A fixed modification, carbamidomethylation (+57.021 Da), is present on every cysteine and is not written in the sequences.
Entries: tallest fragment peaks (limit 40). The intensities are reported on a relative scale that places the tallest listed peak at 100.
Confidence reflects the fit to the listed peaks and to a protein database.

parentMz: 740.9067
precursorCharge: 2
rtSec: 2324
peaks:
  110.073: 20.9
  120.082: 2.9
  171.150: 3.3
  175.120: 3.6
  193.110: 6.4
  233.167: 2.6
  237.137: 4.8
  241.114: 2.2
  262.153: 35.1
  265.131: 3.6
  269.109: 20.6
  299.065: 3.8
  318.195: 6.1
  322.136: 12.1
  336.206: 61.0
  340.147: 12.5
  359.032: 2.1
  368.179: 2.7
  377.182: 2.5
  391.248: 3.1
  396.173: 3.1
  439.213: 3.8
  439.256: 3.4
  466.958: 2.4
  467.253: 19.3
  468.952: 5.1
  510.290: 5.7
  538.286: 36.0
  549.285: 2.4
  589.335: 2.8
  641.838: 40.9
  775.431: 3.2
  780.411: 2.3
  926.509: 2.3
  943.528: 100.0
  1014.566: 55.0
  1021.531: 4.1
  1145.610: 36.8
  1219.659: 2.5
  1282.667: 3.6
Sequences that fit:
1. VVHMAPASVLVDSR 0.99
Modifications: none; Molecular formula: C64H109N19O19S; Calculated monoisotopic mass: 1479.7868 Da; Explained intensity: 86%; Bonds covered: 9 of 13; From protein: Zinc phosphodiesterase ELAC protein 2 (ELAC2, Q9BQ52); Measured neutral mass: 1479.799 Da
Peak labels:
- 175.120: y1 +R
- 262.153: y2 +S
- 377.182: y3 +D
- 589.335: y5 +LV
- 775.431: y7 +SV
- 943.528: y9 +PA
- 1014.566: y10 +A
- 1145.610: y11 +M
- 1282.667: y12 +H
- 641.838: y12++
- 336.206: b3 +VVH
- 538.286: b5 +MA
- 1219.659: b12
- 926.509: y9-NH3
- 318.195: b3-H2O
- 171.150: a2
- 510.290: a5
- 237.137: int. VH
- 241.114: int. HM-CO
- 269.109: int. HM
- 340.147: int. HMA
- 368.179: int. VHM
- 439.213: int. VHMA
- 110.073: immonium H

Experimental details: Taxon: Homo sapiens. Which fragmentation method? HCD.